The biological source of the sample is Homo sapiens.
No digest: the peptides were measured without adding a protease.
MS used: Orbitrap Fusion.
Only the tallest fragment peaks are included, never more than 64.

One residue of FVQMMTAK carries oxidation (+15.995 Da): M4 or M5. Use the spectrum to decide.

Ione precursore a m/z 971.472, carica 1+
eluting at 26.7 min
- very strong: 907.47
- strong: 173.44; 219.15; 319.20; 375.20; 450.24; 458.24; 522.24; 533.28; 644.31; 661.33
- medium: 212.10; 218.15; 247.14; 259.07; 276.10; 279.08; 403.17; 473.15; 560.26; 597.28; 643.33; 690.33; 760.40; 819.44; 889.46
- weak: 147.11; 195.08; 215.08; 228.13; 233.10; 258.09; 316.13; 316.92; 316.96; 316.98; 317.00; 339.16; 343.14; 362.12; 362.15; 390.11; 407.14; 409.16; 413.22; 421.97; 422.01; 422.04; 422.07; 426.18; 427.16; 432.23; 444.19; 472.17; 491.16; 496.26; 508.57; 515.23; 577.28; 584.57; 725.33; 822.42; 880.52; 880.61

Putting the modification on M4 matches y4 at 450.24 and b4 at 522.24; putting it on M5 does not. It sits on M4: FVQM[+15.9949]MTAK.

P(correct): 99%
Annotation:
| m/z | ion |
|---|---|
| 147.11 | y1 |
| 218.15 | y2 |
| 219.15 | a2 |
| 247.14 | b2 |
| 319.20 | y3 |
| 375.20 | b3 |
| 407.14 | internal-QM[+15.9949]M |
| 432.23 | y4-H2O |
| 450.24 | y4 |
| 458.24 | b4-CH4SO |
| 522.24 | b4 |
| 533.28 | y5-CH4SO |
| 597.28 | y5 |
| 661.33 | y6-CH4SO |
| 690.33 | b6-CH4SO |
| 725.33 | y6 |
| 760.40 | y7-CH4SO |
| 907.47 | prec-CH4SO |